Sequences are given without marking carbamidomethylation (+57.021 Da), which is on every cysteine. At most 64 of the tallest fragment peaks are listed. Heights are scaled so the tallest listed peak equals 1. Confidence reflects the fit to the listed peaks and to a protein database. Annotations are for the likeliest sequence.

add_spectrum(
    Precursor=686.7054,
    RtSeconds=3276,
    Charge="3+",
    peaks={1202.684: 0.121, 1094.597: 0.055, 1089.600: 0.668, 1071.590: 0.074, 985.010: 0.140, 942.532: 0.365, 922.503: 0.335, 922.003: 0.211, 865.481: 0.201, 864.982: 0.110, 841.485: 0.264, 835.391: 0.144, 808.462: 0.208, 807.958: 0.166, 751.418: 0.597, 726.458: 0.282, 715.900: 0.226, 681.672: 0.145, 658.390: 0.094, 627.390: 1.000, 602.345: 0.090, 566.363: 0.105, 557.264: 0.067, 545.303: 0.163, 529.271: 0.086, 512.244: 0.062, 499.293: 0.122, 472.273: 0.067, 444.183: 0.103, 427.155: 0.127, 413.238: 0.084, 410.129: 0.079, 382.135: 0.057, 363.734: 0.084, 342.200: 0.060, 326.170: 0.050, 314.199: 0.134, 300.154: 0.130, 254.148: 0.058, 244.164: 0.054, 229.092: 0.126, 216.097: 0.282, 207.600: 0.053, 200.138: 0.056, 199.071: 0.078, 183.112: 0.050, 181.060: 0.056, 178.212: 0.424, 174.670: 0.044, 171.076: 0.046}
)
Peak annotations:
- 627.390: y6
- 314.199: y6²⁺
- 726.458: y7
- 363.734: y7²⁺
- 841.485: y8
- 942.532: y9
- 1089.600: y10
- 545.303: y10²⁺
- 1202.684: y11
- 658.390: y12²⁺
- 715.900: y13²⁺
- 751.418: y14²⁺
- 807.958: y15²⁺
- 864.982: y16²⁺
- 922.003: y17²⁺
- 216.097: b2
- 444.183: b4
- 557.264: b5
- 200.138: y2-H2O
- 1071.590: y10-H2O
- 199.071: b2-NH3
- 427.155: b4-NH3
- 529.271: a5
- 229.092: int NN
- 254.148: int VPG
- 300.154: int LAD
- 342.200: int DLI
- 413.238: int LADL
- 808.462: y15²⁺ M+1
- 865.481: y16²⁺ M+1
- 922.503: y17²⁺ M+1
Assignment: TNNNLADLIFTDVPGRVAK (prob. 99%)
Calculated monoisotopic mass: 2057.0906 Da
Error: +1.9 ppm
Explained intensity: 78%
Cleavages seen: 12 of 18
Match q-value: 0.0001
Protein match: CRP-like cAMP-activated global transcriptional regulator (MSMEI_6029, I7GFH6)
Location: 134-152
Taxon: Mycolicibacterium smegmatis
Precursor neutral mass: 2057.094 Da

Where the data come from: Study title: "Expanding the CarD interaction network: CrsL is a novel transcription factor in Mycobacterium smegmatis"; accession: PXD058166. Organism(s): Mycolicibacterium smegmatis. Conditions of this sample: material: cells; genotype: ApeB-FLAG; treatment: anhydrotetracycline induction; dose: 10 ng/mL anhydrotetracycline; time: stationary phase (24 h); medium: Middlebrook 7H9 with 0.2% glycerol and 0.05% Tween 80; extract: anti-FLAG immunoprecipitation eluate. Cleaved with trypsin. Spectra from Orbitrap Fusion Lumos, fragmentation method HCD.